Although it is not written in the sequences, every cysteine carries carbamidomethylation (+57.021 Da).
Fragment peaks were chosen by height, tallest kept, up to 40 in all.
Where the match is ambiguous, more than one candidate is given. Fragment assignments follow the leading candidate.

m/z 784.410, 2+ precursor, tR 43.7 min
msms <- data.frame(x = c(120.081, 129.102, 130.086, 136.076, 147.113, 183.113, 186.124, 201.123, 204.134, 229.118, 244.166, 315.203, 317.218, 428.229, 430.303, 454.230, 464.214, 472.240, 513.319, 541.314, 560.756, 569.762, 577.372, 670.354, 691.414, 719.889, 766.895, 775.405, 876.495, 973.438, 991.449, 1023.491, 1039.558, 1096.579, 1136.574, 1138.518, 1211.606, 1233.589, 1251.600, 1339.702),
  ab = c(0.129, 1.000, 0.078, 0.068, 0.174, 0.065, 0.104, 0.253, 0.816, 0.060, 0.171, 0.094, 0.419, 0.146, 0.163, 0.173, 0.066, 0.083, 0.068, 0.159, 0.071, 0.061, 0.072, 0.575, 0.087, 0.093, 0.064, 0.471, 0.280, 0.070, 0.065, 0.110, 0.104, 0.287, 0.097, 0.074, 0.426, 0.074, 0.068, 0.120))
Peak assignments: 147.113 y1; 204.134 y2; 317.218 y3; 430.303 y4; 577.372 y5; 691.414 y6; 876.495 y8; 1039.558 y9; 1096.579 y10; 1211.606 y11; 1339.702 y12; 670.354 y12(2+); 719.889 y13(2+); 229.118 b2; 472.240 b4; 991.449 b9; 1138.518 b10; 569.762 b10(2+); 1251.600 b11; 129.102 y1-H2O; 130.086 y1-NH3; 186.124 y2-H2O; 454.230 b4-H2O; 973.438 b9-H2O; 560.756 b10-H2O(2+); 1233.589 b11-H2O; 201.123 a2; 775.405 p-H2O(2+); 464.214 KDGY internal; 120.081 immonium F; 136.076 immonium Y
Candidate sequences:
1) EVKDGYGQNFLIGK: 99%
Protein match: Large ribosomal subunit protein bL9 (rplI, A0AA86ALP1)
Protein positions: 20-33
Residues whose order the peaks leave open: G7-Q8

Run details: Species listed for the study: Sulfurospirillum multivorans and Sulfurospirillum cavolei NBRC 109482. Sample details: material: cells; extract: crude extract, short SDS gel cleanup. Cleaved with trypsin. The peptide ions were fragmented by HCD; the mass spectrometer was Orbitrap Fusion.